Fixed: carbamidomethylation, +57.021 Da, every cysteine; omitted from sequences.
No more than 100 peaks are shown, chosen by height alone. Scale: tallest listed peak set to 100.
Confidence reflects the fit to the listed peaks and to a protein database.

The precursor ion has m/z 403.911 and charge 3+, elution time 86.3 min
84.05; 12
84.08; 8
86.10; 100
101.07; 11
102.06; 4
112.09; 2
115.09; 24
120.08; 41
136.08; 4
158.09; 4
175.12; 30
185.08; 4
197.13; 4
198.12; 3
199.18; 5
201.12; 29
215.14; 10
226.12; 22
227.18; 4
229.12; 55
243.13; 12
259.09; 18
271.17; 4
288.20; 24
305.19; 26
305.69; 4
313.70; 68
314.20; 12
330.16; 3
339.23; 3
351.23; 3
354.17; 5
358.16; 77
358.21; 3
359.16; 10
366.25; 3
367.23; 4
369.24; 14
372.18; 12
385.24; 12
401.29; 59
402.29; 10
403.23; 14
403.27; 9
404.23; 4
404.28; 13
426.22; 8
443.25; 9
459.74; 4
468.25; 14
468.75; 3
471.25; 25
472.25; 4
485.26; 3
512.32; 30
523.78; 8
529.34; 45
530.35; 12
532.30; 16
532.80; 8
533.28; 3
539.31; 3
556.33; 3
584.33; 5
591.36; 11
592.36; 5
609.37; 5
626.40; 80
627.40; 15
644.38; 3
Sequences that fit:
  VEELLPQLIR, probability 0.99
PTMs: none
Matched intensity: 77%
Backbone bonds with an ion: 8 of 9
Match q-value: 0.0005
Measured neutral mass: 1208.711 Da
Peaks accounted for: 86.10 is immonium L/I | 626.40 is y5 | 358.16 is b3 | 313.70 is y5++ | 401.29 is y3 | 229.12 is b2 | 529.34 is y4 | 175.12 is y1 | 512.32 is y4-NH3 | 201.12 is a2 | 305.19 is y5-NH3++ | 471.25 is b4 | 288.20 is y2 | 226.12 is internal PQ | 259.09 is internal EE | 627.40 is y5 13C | 243.13 is internal EL | 314.20 is y5++ 13C | 530.35 is y4 13C | 84.05 is immonium E-H2O | 372.18 is internal EEL | 101.07 is immonium Q | 215.14 is internal EL-CO | 359.16 is b3 13C | 402.29 is y3 13C | 443.25 is a4 | 199.18 is internal LL-CO | 584.33 is b5 | 609.37 is y5-NH3 | 354.17 is internal EEL-H2O | 227.18 is internal LL | 158.09 is y1-NH3 | 271.17 is y2-NH3 | 472.25 is b4 13C | 305.69 is y5-NH3++ 13C | 102.06 is immonium E | 556.33 is a5 | 330.16 is a3 | 198.12 is internal PQ-CO | 485.26 is internal EELL | 112.09 is immonium R-NH3

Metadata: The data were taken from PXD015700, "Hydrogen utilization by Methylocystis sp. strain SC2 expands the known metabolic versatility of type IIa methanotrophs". Sample species: Methylocystis hydrogenophila. The sample was digested using trypsin. Mass spectrometer used: Q Exactive.